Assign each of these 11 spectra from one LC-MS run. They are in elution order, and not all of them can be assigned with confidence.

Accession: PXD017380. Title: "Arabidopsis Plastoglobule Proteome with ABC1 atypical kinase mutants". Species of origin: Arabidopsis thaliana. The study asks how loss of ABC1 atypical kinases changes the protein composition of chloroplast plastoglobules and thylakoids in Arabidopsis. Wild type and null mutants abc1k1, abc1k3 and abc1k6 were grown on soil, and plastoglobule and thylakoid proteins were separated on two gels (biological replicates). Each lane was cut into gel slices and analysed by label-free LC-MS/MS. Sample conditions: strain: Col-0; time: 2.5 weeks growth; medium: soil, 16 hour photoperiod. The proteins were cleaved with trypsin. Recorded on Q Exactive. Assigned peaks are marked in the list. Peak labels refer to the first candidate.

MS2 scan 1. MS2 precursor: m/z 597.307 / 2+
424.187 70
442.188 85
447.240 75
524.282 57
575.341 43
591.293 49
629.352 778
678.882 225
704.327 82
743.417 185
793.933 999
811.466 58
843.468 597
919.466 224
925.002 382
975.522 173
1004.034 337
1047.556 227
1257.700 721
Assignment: no peptide assigned

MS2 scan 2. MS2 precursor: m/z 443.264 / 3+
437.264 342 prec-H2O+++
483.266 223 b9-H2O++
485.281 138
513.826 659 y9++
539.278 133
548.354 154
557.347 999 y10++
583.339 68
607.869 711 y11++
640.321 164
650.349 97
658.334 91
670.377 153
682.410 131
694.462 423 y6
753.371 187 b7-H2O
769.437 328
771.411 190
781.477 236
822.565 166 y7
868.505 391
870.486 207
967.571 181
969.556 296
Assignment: [Acetyl]-ATSGFKHLVVVK
Chance of being right: 90%
Calculated mass: 1326.7660 Da; Residues whose order the peaks leave open: G4-F5, H7-K12

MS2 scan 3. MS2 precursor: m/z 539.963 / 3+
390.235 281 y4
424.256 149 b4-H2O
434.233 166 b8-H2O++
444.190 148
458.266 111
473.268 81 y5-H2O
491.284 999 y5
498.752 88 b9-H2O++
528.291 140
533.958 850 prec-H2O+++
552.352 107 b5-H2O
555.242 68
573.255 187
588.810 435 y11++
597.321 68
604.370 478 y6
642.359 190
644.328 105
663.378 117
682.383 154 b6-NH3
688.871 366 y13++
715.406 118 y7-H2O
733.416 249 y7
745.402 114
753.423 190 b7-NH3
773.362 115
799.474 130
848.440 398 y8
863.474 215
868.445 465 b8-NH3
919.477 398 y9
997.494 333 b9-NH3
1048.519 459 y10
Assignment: QLSLKEADEITAATK
Chance of being right: 99%
Calculated mass: 1616.8621 Da; Residues whose order the peaks leave open: Q1-L2, S3-L4, A12-K15

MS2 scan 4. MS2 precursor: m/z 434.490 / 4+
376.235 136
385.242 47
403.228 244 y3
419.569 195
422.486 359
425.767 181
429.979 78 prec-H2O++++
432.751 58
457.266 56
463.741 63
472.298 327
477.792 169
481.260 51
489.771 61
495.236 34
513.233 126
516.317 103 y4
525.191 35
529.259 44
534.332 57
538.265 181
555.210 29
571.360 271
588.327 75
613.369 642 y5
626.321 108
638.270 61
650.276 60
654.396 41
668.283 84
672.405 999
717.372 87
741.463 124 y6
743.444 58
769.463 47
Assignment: RIDFSC[Carbamidomethyl]SKKPLEVR
Chance of being right: 90%
Calculated mass: 1733.9247 Da; Residues whose order the peaks leave open: R1-K8, E12-R14

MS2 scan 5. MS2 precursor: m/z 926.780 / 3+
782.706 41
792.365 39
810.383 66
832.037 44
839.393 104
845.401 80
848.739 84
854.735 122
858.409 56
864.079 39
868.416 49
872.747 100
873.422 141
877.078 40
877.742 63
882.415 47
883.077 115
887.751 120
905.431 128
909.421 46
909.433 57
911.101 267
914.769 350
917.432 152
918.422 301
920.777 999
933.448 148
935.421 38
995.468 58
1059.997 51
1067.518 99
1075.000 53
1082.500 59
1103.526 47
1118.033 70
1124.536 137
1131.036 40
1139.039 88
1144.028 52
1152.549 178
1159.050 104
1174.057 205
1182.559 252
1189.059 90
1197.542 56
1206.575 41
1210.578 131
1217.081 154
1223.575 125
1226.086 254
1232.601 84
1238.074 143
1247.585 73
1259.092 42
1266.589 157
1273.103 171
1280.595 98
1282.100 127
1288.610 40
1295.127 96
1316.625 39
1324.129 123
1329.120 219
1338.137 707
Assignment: unidentified

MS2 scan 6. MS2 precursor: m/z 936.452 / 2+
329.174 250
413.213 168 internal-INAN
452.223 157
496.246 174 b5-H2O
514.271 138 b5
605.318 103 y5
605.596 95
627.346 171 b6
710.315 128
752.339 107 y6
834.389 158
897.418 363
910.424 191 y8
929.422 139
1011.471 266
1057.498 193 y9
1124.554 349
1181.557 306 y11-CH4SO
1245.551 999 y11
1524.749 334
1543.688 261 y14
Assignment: TINANIGMFGTM[Oxidation]KEITD
Chance of being right: 90%
Calculated mass: 1870.8805 Da; Residues whose order the peaks leave open: T1-N3, A4-N5, G7-M8, G10-T11, K13-D17

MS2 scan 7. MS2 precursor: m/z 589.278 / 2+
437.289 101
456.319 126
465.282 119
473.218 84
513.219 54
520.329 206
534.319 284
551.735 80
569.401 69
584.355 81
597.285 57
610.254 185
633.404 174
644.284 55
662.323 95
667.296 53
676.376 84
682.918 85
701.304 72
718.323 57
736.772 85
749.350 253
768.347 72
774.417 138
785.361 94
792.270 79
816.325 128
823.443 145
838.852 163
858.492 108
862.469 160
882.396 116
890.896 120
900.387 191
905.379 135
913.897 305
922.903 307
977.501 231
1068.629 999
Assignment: not identified

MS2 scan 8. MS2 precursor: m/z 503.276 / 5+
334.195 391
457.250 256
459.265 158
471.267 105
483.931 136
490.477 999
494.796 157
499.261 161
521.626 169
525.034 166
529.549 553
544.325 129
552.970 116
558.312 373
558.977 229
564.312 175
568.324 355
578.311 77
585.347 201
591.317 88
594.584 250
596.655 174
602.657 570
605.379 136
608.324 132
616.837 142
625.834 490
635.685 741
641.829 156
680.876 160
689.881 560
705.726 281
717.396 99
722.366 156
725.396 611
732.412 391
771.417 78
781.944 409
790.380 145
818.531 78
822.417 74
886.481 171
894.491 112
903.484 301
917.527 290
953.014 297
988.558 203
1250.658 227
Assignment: no peptide assigned

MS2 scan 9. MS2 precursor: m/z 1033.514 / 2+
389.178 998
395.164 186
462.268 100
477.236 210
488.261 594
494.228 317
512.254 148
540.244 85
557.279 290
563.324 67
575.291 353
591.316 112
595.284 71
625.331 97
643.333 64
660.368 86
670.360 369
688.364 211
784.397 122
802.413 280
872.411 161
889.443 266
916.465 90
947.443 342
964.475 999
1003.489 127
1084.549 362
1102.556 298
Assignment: unassigned

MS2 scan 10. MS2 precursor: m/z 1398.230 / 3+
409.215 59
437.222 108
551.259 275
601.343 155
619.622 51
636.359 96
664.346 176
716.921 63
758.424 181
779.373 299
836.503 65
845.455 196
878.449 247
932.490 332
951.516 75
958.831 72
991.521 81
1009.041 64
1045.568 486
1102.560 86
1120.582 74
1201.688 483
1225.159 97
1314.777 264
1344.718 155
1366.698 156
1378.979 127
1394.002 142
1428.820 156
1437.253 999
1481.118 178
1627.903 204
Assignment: unknown

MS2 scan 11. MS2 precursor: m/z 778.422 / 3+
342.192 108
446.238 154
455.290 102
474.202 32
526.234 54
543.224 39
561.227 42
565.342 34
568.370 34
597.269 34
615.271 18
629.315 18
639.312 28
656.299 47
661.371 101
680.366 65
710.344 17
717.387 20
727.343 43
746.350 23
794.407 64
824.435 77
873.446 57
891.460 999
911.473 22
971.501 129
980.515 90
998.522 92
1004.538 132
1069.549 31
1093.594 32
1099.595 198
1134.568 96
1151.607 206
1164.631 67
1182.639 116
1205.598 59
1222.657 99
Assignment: unassigned